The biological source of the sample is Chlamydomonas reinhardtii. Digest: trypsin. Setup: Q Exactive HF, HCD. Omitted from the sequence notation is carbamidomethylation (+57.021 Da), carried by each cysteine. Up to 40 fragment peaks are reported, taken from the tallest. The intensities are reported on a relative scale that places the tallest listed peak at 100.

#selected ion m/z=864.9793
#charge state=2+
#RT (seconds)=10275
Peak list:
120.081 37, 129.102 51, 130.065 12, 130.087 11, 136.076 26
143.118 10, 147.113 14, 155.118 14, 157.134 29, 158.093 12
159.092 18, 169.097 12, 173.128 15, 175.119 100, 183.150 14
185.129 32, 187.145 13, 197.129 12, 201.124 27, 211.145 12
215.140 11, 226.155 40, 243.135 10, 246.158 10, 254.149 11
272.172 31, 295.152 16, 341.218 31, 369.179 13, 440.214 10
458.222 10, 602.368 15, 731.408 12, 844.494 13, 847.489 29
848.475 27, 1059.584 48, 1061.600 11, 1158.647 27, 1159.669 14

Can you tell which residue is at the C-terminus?
R, that is, arginine.

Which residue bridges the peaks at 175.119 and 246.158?
Difference 71.039, in line with alanine (A) (residue mass 71.037).

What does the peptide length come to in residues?
The peptide has 17 residues.

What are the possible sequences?
IAADSLVSQLESAVVAR
How sure: high, 99%

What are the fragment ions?
| m/z | ion |
|---|---|
| 157.134 | a2 |
| 158.093 | y1-17 |
| 175.119 | y1 |
| 185.129 | b2 |
| 246.158 | y2 |
| 341.218 | internal AVVA |
| 440.214 | b5-18 |
| 458.222 | b5 |
| 602.368 | y6 |
| 731.408 | y7 |
| 844.494 | y8 |
| 1059.584 | y10 |
| 1158.647 | y11 |

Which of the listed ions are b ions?
b2 and b5.

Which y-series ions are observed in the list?
y1, y2, y6, y7, y8, y10 and y11.

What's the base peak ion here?
The peak at m/z 175.119 is the ion y1, which here means the last residue (R), charge 1+.